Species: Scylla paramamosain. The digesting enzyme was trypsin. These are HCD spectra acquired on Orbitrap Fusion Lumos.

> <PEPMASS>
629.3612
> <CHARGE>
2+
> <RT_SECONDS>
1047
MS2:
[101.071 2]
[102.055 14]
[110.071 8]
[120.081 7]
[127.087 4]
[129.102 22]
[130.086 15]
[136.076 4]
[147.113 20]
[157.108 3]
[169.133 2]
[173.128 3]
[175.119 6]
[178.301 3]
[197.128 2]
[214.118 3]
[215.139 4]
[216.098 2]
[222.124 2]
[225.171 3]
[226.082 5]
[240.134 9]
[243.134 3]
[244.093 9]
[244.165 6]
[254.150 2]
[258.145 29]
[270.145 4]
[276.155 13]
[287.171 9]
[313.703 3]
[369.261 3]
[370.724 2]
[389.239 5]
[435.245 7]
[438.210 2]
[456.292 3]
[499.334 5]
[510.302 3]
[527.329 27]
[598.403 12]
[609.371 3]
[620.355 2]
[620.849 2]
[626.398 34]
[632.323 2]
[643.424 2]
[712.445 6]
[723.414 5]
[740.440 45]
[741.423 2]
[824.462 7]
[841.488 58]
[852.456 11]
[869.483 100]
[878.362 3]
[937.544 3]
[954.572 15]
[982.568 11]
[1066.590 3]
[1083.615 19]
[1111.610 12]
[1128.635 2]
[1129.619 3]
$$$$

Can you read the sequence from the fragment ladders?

For precursor m/z 629.3612 and charge 2+: neutral mass 1256.708 Da.

y fragments, read from the C-terminus, starting with one water and one proton (19.018):
y1 147.113: +128.095 = K
y2 276.155: +129.042 = E
y3 389.239: +113.084 = L/I
y5 632.323: +243.084 = possibly D + Q, or E + N, or G + W (order not shown)
The last y ion falls 625.39 short of MH+, which corresponds to an unread stretch

Stepping through the b ions from the N-terminus, beginning from a proton (1.007):
b? 369.261: +368.254 = an unread stretch
b? 456.292: +87.031 = S
b? 527.329: +71.037 = A
b? 626.398: +99.069 = V
b? 740.440: +114.042 = N
b? 869.483: +129.043 = E
b? 982.568: +113.085 = L/I
b? 1111.610: +129.042 = E
Spacing between the final b ion and MH+ minus water: 128.09 = K

The steps fix (368.254 Da)SAVNELEK, where a mass stands for residues that they leave open. Mass does not tell L from I, so L stands for either.

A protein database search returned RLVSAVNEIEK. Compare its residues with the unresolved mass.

Gap 368.254 -> RLV (368.254)
Total: 1256.709 Da calculated, 1256.708 Da from the precursor.

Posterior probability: 0.99
Peak assignments:
- imm. E, 102.06
- y1-H2O, 129.10
- y1-NH3, 130.09
- y1, 147.11
- int(VN), 214.12
- int(EI-CO), 215.14
- int(NE-CO), 216.10
- int(NE-H2O), 226.08
- int(EI), 243.13
- int(NE), 244.09
- y2-H2O, 258.15
- y2, 276.16
- b6^2, 313.70
- b3, 369.26
- b7^2, 370.72
- y3, 389.24
- b8^2, 435.25
- b4, 456.29
- a5, 499.33
- b5-NH3, 510.30
- b5, 527.33
- a6, 598.40
- b6-NH3, 609.37
- parent-H2O^2, 620.36
- parent-NH3^2, 620.85
- b6, 626.40
- y5, 632.32
- a7, 712.45
- b7-NH3, 723.41
- b7, 740.44
- a8, 841.49
- b8-NH3, 852.46
- b8, 869.48
- a9, 954.57
- b9, 982.57
- a10, 1083.62
- b10, 1111.61